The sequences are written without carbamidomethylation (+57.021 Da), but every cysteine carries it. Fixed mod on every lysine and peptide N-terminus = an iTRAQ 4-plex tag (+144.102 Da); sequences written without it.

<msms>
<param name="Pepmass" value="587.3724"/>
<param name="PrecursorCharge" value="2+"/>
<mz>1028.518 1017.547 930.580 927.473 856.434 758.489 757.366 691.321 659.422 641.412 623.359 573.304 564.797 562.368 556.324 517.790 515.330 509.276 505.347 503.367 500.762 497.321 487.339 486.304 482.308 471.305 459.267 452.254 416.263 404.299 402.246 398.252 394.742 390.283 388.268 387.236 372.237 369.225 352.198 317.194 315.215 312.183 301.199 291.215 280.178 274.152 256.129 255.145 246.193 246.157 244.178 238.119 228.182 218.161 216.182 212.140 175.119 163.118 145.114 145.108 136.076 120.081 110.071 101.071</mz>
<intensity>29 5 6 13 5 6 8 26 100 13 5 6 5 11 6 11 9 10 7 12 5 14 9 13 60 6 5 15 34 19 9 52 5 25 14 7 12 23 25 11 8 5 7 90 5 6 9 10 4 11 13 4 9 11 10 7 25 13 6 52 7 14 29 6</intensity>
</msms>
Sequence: VATVPGTLK
Chance of being right: 0.99
Molecular formula: C48[13C]6H96N12[15N]2O14
Explained intensity: 47%
Bonds covered: 8 of 8
Protein match: Large ribosomal subunit protein uL30 (Rpl7, P14148)
Location: 11-19
Species: Mus musculus
Residues whose order the peaks leave open: none
Identified fragments:
* 659.422 = y5
* 291.215 = y1
* 145.108 = whole tag
* 398.252 = b3-H2O
* 416.263 = b3
* 404.299 = y2
* 388.268 = a3
* 497.321 = b4-H2O
* 641.412 = y5-H2O
* 244.178 = b1
* 562.368 = y4
* 216.182 = a1
* 515.330 = b4
* 256.129 = int. PGT
* 487.339 = y3-H2O
* 315.215 = b2
* 505.347 = y3
* 758.489 = y6
* 930.580 = y8
* 238.119 = int. PGT-H2O

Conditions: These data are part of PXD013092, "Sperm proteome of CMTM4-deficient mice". The biological material was derived from Mus musculus. Experimental condition: material: sperm; itraq mix: Cmtm4 knockout and wild type. Proteolysis was carried out with trypsin. The measurements were made on Q Exactive.